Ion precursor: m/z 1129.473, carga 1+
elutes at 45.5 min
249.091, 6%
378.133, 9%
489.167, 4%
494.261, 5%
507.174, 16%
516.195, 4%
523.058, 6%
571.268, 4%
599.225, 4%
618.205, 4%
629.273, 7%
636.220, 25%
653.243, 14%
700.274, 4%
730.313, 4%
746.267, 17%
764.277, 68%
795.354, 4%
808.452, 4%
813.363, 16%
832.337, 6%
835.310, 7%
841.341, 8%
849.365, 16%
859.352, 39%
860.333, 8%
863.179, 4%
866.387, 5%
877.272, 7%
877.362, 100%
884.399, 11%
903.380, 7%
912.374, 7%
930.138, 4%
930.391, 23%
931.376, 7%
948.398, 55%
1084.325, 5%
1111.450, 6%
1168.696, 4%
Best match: M[+15.9949]TEEEQIAY
Confidence: 99%
Calculated monoisotopic mass: 1128.4645 Da
Matched intensity: 79%
Bonds covered: 7 of 8
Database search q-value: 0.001
Observed mass: 1128.466 Da
Assigned peaks: 249.091: b2 | 378.133: b3 | 489.167: b4-H2O | 494.261: y4 | 507.174: b4 | 516.195: internal EEEQ | 618.205: b5-H2O | 636.220: b5 | 700.274: b6-CH4SO | 746.267: b6-H2O | 764.277: b6 | 813.363: b7-CH4SO | 849.365: a7 | 859.352: b7-H2O | 860.333: b7-NH3 | 877.362: b7 | 884.399: b8-CH4SO | 930.391: b8-H2O | 931.376: b8-NH3 | 948.398: b8

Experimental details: Taxonomy: Homo sapiens. Recorded for this sample: material: leukemic blasts; clinical group: acute myeloid leukemia; extract: MHC class I peptides. These are peptides measured without any protease digest. Instrument: Q Exactive HF.